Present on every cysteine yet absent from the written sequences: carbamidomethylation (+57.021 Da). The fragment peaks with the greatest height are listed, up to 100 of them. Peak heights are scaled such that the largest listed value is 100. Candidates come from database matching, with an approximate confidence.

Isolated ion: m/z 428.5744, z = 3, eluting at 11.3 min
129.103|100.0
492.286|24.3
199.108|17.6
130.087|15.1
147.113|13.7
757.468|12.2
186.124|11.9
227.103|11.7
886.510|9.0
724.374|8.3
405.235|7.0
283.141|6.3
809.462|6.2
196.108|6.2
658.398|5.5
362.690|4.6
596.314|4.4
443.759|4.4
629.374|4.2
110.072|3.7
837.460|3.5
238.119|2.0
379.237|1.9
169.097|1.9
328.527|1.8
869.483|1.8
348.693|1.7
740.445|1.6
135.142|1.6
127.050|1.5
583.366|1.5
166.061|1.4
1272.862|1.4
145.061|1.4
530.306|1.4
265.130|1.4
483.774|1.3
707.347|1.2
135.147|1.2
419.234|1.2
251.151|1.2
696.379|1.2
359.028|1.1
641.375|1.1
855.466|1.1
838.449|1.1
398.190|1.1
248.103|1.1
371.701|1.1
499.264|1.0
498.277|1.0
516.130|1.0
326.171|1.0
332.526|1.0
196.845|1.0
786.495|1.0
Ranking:
1) DGKPEVNRQIK	99%
Formula: C54H94N18O18
Theoretical neutral mass: 1282.6993 Da
Explained intensity: 67%
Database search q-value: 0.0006
Measured neutral mass: 1282.701 Da
Peaks accounted for:
y1 147.11
y5 658.40
y6 757.47
y6 2+ 379.24
y7 886.51
y7 2+ 443.76
y8 2+ 492.29
y8 3+ 328.53
y1-H2O 129.10
y1-NH3 130.09
y5-NH3 641.38
y6-NH3 740.45
y7-NH3 869.48
y8-NH3 2+ 483.77
b3-H2O 283.14
a2 145.06
int PEV 326.17
int VNRQ 498.28
int EVNR 499.26
int PEVNR 596.31
int PEVNRQ 724.37

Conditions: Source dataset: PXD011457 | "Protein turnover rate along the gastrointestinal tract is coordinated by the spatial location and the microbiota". The sample is from Mus musculus. Sample details: fraction: SAX fraction pH 11. Cleaved with trypsin. The experiment used HCD for fragmentation.